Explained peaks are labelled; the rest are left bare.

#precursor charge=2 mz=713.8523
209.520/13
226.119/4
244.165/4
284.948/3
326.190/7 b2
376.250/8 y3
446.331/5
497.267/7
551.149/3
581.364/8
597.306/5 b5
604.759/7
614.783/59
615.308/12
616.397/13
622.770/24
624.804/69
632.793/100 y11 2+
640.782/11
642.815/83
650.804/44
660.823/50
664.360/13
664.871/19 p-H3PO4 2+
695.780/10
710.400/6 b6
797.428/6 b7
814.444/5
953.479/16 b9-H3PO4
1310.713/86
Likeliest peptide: R[Label:13C(6)]YPSSISSS[Phospho]PQK[Label:2H(4)]
Probability: 0.55
Alternative assignments: R[Label:13C(6)]YPSSISS[Phospho]SPQK[Label:2H(4)] (prob. 0.40)
The fragments leave the site open.
Protein: Ubiquitin-associated protein 2-like (UBAP2L, Q14157) | Protein positions: 601-612 | Species: Homo sapiens | Neutral mass: 1425.690 Da

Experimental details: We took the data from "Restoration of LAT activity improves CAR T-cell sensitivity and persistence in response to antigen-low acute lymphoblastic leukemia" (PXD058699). The sample derives from Homo sapiens. Digestion was done with trypsin. Instrument used: Q Exactive HF-X. Note that fragments of known charge are reported as if singly charged.